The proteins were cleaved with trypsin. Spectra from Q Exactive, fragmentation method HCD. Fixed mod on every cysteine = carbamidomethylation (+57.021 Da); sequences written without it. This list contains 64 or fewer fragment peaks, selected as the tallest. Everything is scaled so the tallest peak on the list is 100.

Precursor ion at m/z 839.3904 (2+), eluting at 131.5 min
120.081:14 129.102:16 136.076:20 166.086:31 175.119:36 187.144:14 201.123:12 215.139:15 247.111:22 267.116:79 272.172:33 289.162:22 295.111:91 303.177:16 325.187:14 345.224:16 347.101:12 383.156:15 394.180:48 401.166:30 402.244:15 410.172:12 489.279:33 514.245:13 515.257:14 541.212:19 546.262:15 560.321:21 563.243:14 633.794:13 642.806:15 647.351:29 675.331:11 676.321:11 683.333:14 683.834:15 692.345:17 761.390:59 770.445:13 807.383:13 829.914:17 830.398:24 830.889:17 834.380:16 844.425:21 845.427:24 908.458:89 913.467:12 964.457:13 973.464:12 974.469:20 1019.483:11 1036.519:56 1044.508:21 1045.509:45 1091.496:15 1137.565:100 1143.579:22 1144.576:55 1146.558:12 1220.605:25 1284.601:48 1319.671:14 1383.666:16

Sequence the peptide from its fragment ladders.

Precursor at m/z 839.3904 and 2+, hence neutral mass 1676.766 Da.

y ions, from the C-terminus, starting at water plus a proton (19.018):
y1 175.119: +156.101 = R
y2 289.162: +114.043 = N
y3 402.244: +113.082 = L/I
y4 489.279: +87.035 = S
y5 560.321: +71.042 = A
y6 647.351: +87.030 = S
y7 761.390: +114.039 = N
y8 908.458: +147.068 = F
y9 1036.519: +128.061 = Q
y10 1137.565: +101.046 = T
y11 1284.601: +147.036 = M(+15.99)
y12 1383.666: +99.065 = V
MH+ minus the last y ion: 294.11 = a gap that fits F + M(+15.99), or M + Y (order open)

b ladder from the N-terminus, baseline proton = 1.007:
b2 295.111: +294.104 = a gap that fits F + M(+15.99), or M + Y (order open)
b3 394.180: +99.069 = V
b4 541.212: +147.032 = M(+15.99)

The steps fix [294.104 Da]VM(+15.99)TQFNSASLNR, where a mass stands for residues that they leave open. Leu and Ile weigh the same, so both are written L.

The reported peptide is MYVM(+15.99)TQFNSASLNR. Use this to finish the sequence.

The gap of 294.104 is MY, calculated 294.104.
The whole peptide comes to 1676.765 Da, against 1676.766 measured.

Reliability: 0.99
Fragment matches:
120.081 immonium F
136.076 immonium Y
175.119 y_1
201.123 int(SL)
247.111 int(VM(+15.99))
267.116 a_2
289.162 y_2
295.111 b_2
394.180 b_3
402.244 y_3
410.172 int(YVM(+15.99))
489.279 y_4
541.212 b_4
560.321 y_5
633.794 y_11-H2O++
642.806 y_11++
647.351 y_6
683.333 y_12-H2O++
683.834 y_12-H2O++ isotope
692.345 y_12++
761.390 y_7
908.458 y_8
1019.483 y_9-NH3
1036.519 y_9
1137.565 y_10
1220.605 y_11-CH4SO
1284.601 y_11
1319.671 y_12-CH4SO
1383.666 y_12
Another precursor seems to contribute: DTTTIVAEGNEAAVGAR, charge 2, m/z 837.92; its peaks: y_3 303.177, y_9 844.425, y_10 973.464, y_11 1044.508, y_12 1143.579